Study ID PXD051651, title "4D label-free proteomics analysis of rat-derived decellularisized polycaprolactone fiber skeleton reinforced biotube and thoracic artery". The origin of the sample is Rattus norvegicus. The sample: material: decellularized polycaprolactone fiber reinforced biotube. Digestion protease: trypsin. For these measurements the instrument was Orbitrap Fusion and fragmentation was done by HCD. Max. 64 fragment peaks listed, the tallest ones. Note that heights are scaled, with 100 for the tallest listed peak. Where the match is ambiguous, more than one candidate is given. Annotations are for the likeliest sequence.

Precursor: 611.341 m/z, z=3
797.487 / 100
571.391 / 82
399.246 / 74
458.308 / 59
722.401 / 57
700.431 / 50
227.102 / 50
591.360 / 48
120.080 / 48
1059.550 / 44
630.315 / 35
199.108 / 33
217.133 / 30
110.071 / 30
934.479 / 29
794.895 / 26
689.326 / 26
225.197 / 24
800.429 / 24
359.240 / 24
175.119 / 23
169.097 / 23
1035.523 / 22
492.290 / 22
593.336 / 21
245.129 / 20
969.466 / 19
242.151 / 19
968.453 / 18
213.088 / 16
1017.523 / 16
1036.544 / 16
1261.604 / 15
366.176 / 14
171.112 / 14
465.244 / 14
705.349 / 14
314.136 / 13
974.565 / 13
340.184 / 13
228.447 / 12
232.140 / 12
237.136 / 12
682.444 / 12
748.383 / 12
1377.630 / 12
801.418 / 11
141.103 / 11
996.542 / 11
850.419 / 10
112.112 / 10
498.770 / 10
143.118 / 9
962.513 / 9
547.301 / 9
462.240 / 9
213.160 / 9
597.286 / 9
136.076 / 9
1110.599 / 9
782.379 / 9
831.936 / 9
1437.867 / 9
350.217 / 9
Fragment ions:
175.119	y1 +R
359.240	y3 +LA
458.308	y4 +V
571.391	y5 +I
700.431	y6 +E
797.487	y7 +P
399.246	y7(2+)
1110.599	y10 +PDT
242.151	b2 +IQ
492.290	b4 +IH
591.360	b5 +V
722.401	b6 +M
934.479	b8 +PD
1035.523	b9 +T
1261.604	b11 +PE
996.542	y9-NH3
498.770	y9-NH3(2+)
547.301	y10-NH3(2+)
1017.523	b9-H2O
171.112	int TP-CO
199.108	int TP
213.088	int PD
213.160	int IV
227.102	int PE
237.136	int HV
314.136	int PDT
340.184	int PEI
350.217	int IHV
110.071	imm H
Call: IQIHVMPDTPEIVLAR
Probability: 99%
Other possibilities: none
Modifications: none; Monoisotopic mass: 1831.0026 Da; Intensity explained: 59%; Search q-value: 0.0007; Observed mass: 1831.001 Da; Residues whose order the peaks leave open: I1-Q2, I3-H4, P7-D8, L14-A15